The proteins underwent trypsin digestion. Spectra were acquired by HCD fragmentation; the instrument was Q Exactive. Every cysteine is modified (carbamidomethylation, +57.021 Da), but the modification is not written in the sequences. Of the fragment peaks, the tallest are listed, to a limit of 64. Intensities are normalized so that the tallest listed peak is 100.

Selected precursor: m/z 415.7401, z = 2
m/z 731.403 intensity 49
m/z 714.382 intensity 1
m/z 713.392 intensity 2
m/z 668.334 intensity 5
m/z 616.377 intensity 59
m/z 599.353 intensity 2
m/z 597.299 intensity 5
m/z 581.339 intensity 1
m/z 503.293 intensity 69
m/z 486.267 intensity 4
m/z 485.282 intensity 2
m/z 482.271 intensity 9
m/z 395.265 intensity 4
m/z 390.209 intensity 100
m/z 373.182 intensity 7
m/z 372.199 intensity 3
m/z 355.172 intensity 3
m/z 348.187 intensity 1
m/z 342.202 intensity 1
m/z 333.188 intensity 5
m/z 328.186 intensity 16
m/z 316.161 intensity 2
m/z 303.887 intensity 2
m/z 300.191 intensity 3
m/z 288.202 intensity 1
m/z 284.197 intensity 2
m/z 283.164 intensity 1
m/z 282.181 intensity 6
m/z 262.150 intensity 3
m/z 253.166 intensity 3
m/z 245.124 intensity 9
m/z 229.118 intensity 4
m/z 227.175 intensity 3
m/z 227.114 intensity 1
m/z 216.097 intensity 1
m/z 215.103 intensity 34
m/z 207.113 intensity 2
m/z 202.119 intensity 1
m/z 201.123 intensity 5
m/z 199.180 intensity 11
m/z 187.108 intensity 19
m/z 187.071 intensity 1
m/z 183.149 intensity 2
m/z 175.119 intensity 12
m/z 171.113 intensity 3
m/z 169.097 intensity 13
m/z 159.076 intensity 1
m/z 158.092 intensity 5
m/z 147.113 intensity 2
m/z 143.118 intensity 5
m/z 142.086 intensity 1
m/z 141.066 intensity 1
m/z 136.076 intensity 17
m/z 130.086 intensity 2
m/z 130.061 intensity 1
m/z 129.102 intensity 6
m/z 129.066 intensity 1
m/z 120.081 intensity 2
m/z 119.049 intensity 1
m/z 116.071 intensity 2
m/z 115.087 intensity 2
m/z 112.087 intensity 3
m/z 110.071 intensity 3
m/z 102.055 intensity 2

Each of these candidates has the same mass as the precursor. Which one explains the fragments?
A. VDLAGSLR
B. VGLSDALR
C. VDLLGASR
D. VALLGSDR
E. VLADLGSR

VDLLGASR, option C. Ion types: b and y; matched: 7 for A, 3 for B, 9 for C, 4 for D and 4 for E.

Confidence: 0.99
What each peak is: immonium R-NH3 at 112.09; int GA at 129.07; int AS-H2O at 141.07; int LG-CO at 143.12; y1-NH3 at 158.09; int AS at 159.08; int LG at 171.11; y1 at 175.12; a2 at 187.11; int LL-CO at 199.18; int DL-CO at 201.12; b2 at 215.10; int GAS at 216.10; int LL at 227.18; int DL at 229.12; y2-NH3 at 245.12; y2 at 262.15; int LLG at 284.20; a3 at 300.19; y3-NH3 at 316.16; b3 at 328.19; y3 at 333.19; int DLL at 342.20; y4-H2O at 372.20; y4-NH3 at 373.18; y4 at 390.21; y5-H2O at 485.28; y5-NH3 at 486.27; y5 at 503.29; y6-NH3 at 599.35; y6 at 616.38; y7-H2O at 713.39; y7-NH3 at 714.38; y7 at 731.40